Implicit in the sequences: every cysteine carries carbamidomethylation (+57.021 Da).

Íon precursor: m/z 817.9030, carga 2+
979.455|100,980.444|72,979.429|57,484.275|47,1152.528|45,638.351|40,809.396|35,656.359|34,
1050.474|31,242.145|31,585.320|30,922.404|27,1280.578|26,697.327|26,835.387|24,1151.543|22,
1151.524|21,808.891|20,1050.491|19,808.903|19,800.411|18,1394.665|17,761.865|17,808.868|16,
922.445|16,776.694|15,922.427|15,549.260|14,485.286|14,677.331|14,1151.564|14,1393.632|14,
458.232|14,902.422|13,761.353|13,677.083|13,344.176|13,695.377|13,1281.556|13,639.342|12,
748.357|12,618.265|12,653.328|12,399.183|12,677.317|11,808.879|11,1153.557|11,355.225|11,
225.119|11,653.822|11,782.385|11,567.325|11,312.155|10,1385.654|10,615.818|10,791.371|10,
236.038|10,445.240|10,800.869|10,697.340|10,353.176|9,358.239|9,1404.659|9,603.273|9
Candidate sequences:
- IQIETAGSSAQTSEGR: 0.99
Molecular formula: C65H111N21O28; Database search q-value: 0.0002; From protein: HTH cro/C1-type domain-containing protein (NEF87_000646, A0ABY6HLS8); Residues: 136-151; Species: Candidatus Lokiarchaeum; Measured neutral mass: 1633.791 Da; Residues whose order the peaks leave open: T12-R16
Peak assignments: b2-17 225.119; b2 242.145; b4 484.275; y5 549.260; b5 585.320; b6-18 638.351; b6-17 639.342; b6 656.359; y6 677.317; b7-18 695.377; y14(2+) 697.327; y7 748.357; y15(2+) 761.353; b8 800.411; p-18(2+) 808.903; p-17(2+) 809.396; y8 835.387; y9 922.427; y11 1050.474; y12 1151.524; y13 1280.578; b14-18 1385.654; y14 1393.632

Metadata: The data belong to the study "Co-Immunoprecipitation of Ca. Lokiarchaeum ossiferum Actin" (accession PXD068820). The sample was sourced from Candidatus Lokiarchaeum ossiferum. Conditions of this sample: material: formaldehyde-crosslinked cell lysate; treatment: anti-Lokiactin antibody pull-down; extract: immunoprecipitation, on-bead digest. Protease for the digest: trypsin. The instrument used was timsTOF HT.